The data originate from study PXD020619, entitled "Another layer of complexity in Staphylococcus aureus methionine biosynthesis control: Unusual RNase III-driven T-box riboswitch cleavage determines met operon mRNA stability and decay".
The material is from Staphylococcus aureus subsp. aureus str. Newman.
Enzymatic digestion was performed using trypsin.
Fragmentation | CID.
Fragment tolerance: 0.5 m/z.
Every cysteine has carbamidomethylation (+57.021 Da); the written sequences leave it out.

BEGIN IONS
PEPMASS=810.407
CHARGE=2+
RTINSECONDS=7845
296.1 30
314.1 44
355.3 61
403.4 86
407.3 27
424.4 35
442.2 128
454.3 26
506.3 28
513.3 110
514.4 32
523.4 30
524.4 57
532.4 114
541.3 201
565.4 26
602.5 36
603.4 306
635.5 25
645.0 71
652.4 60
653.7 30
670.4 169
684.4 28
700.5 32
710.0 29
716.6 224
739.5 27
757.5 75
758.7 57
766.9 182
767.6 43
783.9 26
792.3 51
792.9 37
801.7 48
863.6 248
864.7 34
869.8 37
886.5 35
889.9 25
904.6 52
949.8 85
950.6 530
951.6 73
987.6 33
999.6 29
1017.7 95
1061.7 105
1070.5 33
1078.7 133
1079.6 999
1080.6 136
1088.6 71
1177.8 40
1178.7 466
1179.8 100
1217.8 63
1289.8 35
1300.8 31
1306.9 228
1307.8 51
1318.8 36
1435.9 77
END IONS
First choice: SPEQVESFLAETFK[Label:13C(6)15N(2)]
Reliability: very strong
Elemental formula: C67[13C]6H110N14[15N]2O25
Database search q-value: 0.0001
Protein match: Uncharacterized protein (NWMN_0774, A0A0H3K7P7)
Position in protein: 93-106
Peaks accounted for: y3 at 403.4, b4-H2O at 424.4, b4 at 442.2, a5 at 513.3, b5-H2O at 523.4, b5-NH3 at 524.4, y4 at 532.4, b5 at 541.3, y5 at 603.4, b6-H2O at 652.4, b6 at 670.4, y6 at 716.6, b7-H2O at 739.5, b7 at 757.5, y13(2+) at 766.9, precursor-H2O(2+) at 801.7, y7 at 863.6, y7 iso1 at 864.7, b8-H2O at 886.5, b8 at 904.6, y8 at 950.6, y8 iso1 at 951.6, b9-H2O at 999.6, b9 at 1017.7, y9-H2O at 1061.7, y9 at 1079.6, y9 iso1 at 1080.6, b10 at 1088.6, y10 at 1178.7, y10 iso1 at 1179.8, b11 at 1217.8, y11-NH3 at 1289.8, b12-H2O at 1300.8, y11 at 1306.9, y11 iso1 at 1307.8, b12 at 1318.8, y12 at 1435.9